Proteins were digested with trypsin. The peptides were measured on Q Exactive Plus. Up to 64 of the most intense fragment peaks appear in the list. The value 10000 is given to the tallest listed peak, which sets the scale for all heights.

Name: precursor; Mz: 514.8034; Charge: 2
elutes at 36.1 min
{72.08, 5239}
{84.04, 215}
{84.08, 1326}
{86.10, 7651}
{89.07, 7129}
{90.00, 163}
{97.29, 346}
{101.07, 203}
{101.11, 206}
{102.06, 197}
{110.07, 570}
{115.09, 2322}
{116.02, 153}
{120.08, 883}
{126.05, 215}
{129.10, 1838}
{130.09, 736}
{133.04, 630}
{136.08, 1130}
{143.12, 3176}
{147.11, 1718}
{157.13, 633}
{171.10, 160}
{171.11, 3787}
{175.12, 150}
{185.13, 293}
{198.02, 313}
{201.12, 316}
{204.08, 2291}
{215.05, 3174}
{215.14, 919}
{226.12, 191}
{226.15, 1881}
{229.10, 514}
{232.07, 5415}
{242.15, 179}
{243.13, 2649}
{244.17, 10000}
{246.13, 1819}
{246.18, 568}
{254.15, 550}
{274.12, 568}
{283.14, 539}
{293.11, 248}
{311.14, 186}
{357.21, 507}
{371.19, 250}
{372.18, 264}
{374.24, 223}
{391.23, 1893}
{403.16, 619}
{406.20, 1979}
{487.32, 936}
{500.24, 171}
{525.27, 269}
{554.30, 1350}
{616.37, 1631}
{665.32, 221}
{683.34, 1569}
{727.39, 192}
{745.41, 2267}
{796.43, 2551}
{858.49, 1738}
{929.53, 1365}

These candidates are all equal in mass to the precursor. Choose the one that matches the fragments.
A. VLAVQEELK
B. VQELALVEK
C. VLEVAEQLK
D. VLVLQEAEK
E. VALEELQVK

Pick E, VALEELQVK.

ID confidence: 0.99
Explained peaks: 72.08 = imm. V, 84.04 = imm. E-H2O, 84.08 = imm. K-NH3, 86.10 = imm. L/I, 101.07 = imm. Q, 101.11 = imm. K, 102.06 = imm. E, 129.10 = y1-H2O, 130.09 = y1-NH3, 143.12 = a2, 147.11 = y1, 157.13 = int(AL-CO), 171.11 = b2, 185.13 = int(AL), 215.14 = int(LE-CO), 242.15 = int(LQ), 243.13 = int(LE), 244.17 = y4 2+, 246.18 = y2, 357.21 = y3-NH3, 371.19 = int(ELQ), 372.18 = int(LEE), 374.24 = y3, 487.32 = y4, 500.24 = int(EELQ), 616.37 = y5, 727.39 = y6-H2O, 745.41 = y6, 858.49 = y7, 929.53 = y8
Probably co-isolated: AC[Carbamidomethyl]LEYFPK, 2+, precursor 514.25. Ions: 232.07 = b2, 391.23 = y3, 554.30 = y4, 683.34 = y5, 796.43 = y6